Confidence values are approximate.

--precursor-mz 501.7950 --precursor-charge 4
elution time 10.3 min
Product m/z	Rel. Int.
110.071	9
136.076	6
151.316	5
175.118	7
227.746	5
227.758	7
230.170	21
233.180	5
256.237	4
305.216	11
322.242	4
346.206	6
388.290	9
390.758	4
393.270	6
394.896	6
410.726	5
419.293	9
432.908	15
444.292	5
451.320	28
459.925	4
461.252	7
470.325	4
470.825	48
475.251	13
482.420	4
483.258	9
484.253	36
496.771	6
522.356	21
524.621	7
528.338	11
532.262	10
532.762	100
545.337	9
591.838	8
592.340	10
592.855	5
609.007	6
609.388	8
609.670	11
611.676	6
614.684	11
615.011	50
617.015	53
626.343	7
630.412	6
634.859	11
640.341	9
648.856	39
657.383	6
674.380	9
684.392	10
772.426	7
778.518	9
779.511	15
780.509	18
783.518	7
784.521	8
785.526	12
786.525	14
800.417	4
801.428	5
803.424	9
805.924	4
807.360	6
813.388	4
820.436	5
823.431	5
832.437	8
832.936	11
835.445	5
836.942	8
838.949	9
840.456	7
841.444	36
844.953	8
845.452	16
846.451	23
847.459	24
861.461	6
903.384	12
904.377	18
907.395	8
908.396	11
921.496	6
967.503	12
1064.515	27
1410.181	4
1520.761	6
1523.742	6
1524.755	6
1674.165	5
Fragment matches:
b6^2+ 532.76
y3^2+ 470.83
y1 451.32
b6 1064.52
b5^2+ 475.25
y4^2+ 528.34
whole tag 305.22
b3-NH3 674.38
b4-NH3 803.42
b2-NH3 545.34
y8^2+ 772.43
b3^2+ 346.21
y6^2+ 657.38
y5^2+ 592.86
b4^2+ 410.73
First choice: (tmtpro)-RTEEEN(deam)GK(tmtpro)K(tmtpro)
Estimated probability: 99%
Modified residues: a TMTpro tag on the N-terminus, deamidation on N6, a TMTpro tag on K8 and a TMTpro tag on K9 | Molecular formula: C67[13C]21H149N17[15N]6O28 | Precursor mass error: +2.0 ppm | Explained intensity: 26% | Cleavages seen: 6 of 8 | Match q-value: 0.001 | Order not shown by the fragments: T2-E3, G7-K8

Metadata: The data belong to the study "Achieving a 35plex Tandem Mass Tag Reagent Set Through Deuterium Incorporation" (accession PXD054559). This sample is of Homo sapiens origin. The sample: material: cells. For digestion, trypsin was used. The peptide ions were fragmented by HCD.